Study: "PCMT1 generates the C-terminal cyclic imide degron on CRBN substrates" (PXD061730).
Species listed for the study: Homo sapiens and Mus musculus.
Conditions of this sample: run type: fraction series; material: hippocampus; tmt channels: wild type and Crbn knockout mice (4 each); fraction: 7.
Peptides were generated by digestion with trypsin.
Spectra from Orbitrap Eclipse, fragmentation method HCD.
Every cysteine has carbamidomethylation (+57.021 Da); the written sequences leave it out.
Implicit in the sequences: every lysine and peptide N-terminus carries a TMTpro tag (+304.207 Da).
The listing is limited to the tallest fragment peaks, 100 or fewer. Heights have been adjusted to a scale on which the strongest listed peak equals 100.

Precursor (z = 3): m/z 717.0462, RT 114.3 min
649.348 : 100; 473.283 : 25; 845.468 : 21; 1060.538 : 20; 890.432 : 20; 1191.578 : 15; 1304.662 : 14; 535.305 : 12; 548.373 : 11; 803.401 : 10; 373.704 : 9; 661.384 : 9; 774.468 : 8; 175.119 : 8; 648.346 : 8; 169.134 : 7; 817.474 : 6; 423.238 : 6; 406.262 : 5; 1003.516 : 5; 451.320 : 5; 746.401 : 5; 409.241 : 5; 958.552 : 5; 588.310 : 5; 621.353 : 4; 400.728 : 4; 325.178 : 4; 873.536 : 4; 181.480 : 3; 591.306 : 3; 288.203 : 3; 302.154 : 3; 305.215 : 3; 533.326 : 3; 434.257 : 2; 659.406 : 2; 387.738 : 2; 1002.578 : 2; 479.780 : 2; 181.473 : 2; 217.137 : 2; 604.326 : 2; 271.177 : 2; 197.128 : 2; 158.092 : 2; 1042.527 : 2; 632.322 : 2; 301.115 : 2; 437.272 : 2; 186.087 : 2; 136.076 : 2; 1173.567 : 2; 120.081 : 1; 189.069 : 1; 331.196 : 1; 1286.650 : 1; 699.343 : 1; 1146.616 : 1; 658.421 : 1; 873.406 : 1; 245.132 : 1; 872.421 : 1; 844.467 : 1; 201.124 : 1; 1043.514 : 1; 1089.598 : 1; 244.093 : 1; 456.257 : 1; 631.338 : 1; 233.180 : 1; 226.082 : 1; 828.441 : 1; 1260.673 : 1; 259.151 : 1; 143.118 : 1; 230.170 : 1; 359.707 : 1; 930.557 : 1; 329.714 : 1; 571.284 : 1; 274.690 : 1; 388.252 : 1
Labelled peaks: {"y1-NH3": 158.092, "internal-PV-CO": 169.134, "y1": 175.119, "internal-GQ": 186.087, "internal-MG": 189.069, "internal-PV": 197.128, "internal-LS": 201.124, "internal-IM-CO": 217.137, "internal-EN-H2O": 226.082, "internal-EN": 244.093, "internal-IM": 245.132, "y2-NH3": 271.177, "y2": 288.203, "internal-QN[+0.9840]G": 301.115, "internal-IMG": 302.154, "intact tag": 305.215, "b1": 406.262, "y4-NH3": 456.257, "y4": 473.283, "b2": 535.305, "y5-NH3": 571.284, "y5": 588.310, "a3": 621.353, "b3-H2O": 631.338, "b3-NH3": 632.322, "b3": 649.348, "y6-NH3": 699.343, "b4": 746.401, "y7": 803.401, "a5": 817.474, "b5-NH3": 828.441, "b5": 845.468, "y8-NH3": 873.406, "y8": 890.432, "a6": 930.557, "b6": 958.552, "y9": 1003.516, "y10-H2O": 1042.527, "y10-NH3": 1043.514, "y10": 1060.538, "b7": 1089.598, "b8": 1146.616, "y11-H2O": 1173.567, "y11": 1191.578, "y12-H2O": 1286.650, "y12": 1304.662}
Candidates:
1. TENPVIMGLSSQN[+0.9840]GQLR, 0.99
Modifications: deamidation on N13 | Formula: C84[13C]7H154N24[15N]2O31S | Intensity explained: 74% | Backbone bonds with an ion: 14 of 16 | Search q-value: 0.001 | Neutral mass: 2148.117 Da | Residues the ladder does not order: S11-Q12, G14-Q15